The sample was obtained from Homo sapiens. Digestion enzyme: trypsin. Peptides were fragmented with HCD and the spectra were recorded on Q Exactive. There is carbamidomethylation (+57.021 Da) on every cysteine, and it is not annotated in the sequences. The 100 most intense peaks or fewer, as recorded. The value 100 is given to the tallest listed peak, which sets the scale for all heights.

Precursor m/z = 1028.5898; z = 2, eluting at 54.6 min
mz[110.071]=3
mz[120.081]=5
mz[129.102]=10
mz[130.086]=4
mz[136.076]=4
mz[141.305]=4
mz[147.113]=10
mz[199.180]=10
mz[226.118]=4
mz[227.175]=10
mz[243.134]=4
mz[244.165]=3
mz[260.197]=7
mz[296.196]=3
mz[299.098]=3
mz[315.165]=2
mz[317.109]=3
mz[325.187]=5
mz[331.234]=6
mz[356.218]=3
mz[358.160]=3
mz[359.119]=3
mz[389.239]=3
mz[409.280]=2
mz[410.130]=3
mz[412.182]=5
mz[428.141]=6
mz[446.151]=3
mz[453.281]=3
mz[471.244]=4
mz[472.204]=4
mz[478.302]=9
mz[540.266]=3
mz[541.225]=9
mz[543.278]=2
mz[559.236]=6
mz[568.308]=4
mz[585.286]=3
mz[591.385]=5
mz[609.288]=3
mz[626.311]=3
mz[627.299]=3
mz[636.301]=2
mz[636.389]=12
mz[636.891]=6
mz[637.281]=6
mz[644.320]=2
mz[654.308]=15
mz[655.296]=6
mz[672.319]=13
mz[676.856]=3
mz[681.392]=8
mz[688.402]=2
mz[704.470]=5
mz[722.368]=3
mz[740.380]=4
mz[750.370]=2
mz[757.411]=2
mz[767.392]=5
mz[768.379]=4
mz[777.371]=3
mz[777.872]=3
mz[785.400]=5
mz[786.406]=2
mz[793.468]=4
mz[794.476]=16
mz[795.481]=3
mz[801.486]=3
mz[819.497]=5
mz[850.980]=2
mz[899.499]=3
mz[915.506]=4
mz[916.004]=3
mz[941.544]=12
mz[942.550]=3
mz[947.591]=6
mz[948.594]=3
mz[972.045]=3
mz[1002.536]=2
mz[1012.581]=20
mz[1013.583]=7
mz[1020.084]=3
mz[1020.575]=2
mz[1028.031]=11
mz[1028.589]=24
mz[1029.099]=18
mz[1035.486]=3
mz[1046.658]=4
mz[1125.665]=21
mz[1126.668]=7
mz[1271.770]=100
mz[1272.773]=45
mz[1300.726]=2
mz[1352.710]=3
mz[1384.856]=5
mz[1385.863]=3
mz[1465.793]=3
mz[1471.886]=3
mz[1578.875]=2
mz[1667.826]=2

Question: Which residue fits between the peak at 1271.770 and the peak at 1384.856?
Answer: Delta = 113.086; match: leucine or isoleucine (L/I) (residue mass 113.084).

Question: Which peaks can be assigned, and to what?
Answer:
m/z 147.113: y1
m/z 260.197: y2
m/z 331.234: y3
m/z 478.302: y4
m/z 591.385: y5
m/z 704.470: y6
m/z 819.497: y7
m/z 947.591: y8
m/z 1046.658: y9
m/z 1271.770: y11
m/z 636.389: y11^2
m/z 1384.856: y12
m/z 1471.886: y13
m/z 793.468: y14^2
m/z 850.980: y15^2
m/z 915.506: y16^2
m/z 972.045: y17^2
m/z 227.175: b2
m/z 356.218: b3
m/z 471.244: b4
m/z 585.286: b5
m/z 672.319: b6
m/z 785.400: b7
m/z 1352.710: b12
m/z 676.856: b12^2
m/z 1465.793: b13
m/z 1578.875: b14
m/z 129.102: y1-H2O
m/z 130.086: y1-NH3
m/z 801.486: y7-H2O
m/z 654.308: b6-H2O
m/z 655.296: b6-NH3
m/z 767.392: b7-H2O
m/z 768.379: b7-NH3
m/z 199.180: a2
m/z 644.320: a6
m/z 757.411: a7
m/z 1028.589: p^2
m/z 226.118: PQ internal
m/z 243.134: LE internal
m/z 299.098: DNS-H2O internal
m/z 315.165: NSI internal
m/z 317.109: DNS internal
m/z 325.187: PQV internal
m/z 358.160: LED internal
m/z 359.119: EDN internal
m/z 446.151: EDNS internal
m/z 453.281: PQVK internal
m/z 472.204: LEDN internal
m/z 568.308: PQVKD internal
m/z 681.392: PQVKDI internal
m/z 120.081: imm(F)
m/z 636.891: y11^2 iso1
m/z 786.406: b7 iso1
m/z 916.004: y16^2 iso1
m/z 948.594: y8 iso1
m/z 1029.099: p^2 iso1
m/z 1272.773: y11 iso1
m/z 1385.863: y12 iso1

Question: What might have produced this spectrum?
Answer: ILEDNSIPQVKDIIFAIK [very high, 99%]